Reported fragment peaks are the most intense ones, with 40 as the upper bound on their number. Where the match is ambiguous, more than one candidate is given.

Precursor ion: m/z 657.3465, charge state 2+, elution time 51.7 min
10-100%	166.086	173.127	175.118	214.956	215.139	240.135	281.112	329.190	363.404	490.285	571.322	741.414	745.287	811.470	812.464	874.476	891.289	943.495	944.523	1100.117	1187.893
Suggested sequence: IEQMAGLLEPGR, probability 99%
Molecular formula: C56H96N16O18S | Share of listed intensity explained: 34% | Backbone bonds with an ion: 6 of 11 | Neutral mass: 1312.678 Da
Matched peaks: 175.118 is y1, 215.139 is a2, 329.190 is y3, 571.322 is y5, 741.414 is y7, 812.464 is y8, 943.495 is y9

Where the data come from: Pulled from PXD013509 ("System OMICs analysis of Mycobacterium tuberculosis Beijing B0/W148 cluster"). Organism: Mycobacterium tuberculosis. Digestion was done with trypsin. Instrument | Q Exactive.